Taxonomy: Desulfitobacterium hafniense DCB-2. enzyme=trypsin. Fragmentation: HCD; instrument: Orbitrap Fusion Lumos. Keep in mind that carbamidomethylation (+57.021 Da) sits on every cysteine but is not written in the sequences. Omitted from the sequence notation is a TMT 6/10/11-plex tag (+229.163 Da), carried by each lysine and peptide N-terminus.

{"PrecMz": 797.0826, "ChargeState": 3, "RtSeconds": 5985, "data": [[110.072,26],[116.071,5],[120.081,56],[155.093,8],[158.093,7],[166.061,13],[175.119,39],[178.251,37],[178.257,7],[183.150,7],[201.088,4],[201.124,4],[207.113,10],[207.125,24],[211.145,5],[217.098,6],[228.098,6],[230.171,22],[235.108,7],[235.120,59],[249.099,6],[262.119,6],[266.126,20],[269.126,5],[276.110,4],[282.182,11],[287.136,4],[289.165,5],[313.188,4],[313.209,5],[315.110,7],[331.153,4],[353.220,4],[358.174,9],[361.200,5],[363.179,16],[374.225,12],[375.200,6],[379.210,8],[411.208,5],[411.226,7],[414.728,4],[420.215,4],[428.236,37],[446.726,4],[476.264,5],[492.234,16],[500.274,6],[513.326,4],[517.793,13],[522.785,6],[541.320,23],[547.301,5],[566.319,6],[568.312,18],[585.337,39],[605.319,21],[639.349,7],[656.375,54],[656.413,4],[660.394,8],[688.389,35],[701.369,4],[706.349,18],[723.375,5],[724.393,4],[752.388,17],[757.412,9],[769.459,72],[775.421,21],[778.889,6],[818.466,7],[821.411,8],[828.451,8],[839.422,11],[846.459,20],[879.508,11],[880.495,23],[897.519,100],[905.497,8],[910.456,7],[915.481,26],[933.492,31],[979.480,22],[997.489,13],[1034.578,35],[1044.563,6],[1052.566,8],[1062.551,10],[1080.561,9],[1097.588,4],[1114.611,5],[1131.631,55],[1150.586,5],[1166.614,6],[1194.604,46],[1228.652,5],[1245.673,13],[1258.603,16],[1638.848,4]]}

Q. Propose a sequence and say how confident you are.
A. M[Oxidation]DLFSASFNPHQIAPLAER
Reliability: near certain

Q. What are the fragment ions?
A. 897.519 -> y8 | 769.459 -> y7 | 235.120 -> int(PH) | 120.081 -> F immonium | 1131.631 -> y10 | 656.375 -> y6 | 1194.604 -> b9-64 | 585.337 -> y5 | 175.119 -> y1 | 428.236 -> b2-64 | 688.389 -> b4-64 | 1034.578 -> y9 | 933.492 -> b7-64 | 110.072 -> H immonium | 207.125 -> int(PH-28) | 541.320 -> b3-64 | 880.495 -> y8-17 | 230.171 -> intact tag | 979.480 -> b7-18 | 775.421 -> b5-64 | 605.319 -> b3 | 846.459 -> b6-64 | 266.126 -> int(HQ) | 568.312 -> y5-17 | 752.388 -> b4 | 1258.603 -> b9 | 492.234 -> b2 | 363.179 -> int(PHQ) | 997.489 -> b7 | 1245.673 -> y11 | 517.793 -> y9^2 | 879.508 -> y8-18 | 839.422 -> b5 | 282.182 -> int(IAP) | 207.113 -> int(FS-28) | 1080.561 -> b8-64 | 358.174 -> y3-17 | 821.411 -> b5-18 | 379.210 -> int(HQI) | 910.456 -> b6 | 411.226 -> int(PLAE) | 639.349 -> y6-17 | 235.108 -> int(FS) | 183.150 -> int(PL-28) | 158.093 -> y1-17 | 217.098 -> int(FS-18) | 566.319 -> y10^2 | 375.200 -> y3 | 262.119 -> int(FN) | 547.301 -> int(PHQIA) | 211.145 -> int(PL) | 1228.652 -> y11-17 | 476.264 -> int(PHQI) | 1114.611 -> y10-17 | 353.220 -> int(APLA) | 201.088 -> int(AE) | 313.188 -> int(QIA) | 287.136 -> y2-17 | 724.393 -> a4

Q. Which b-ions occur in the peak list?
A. b2, b3, b4, b5, b6, b7 and b9.

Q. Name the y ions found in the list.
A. y1, y3, y5, y6, y7, y8, y9, y10 and y11.

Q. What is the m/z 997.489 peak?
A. The peak at m/z 997.489 is the ion b7, which here means the first 7 residues (MDLFSAS), charge 1+.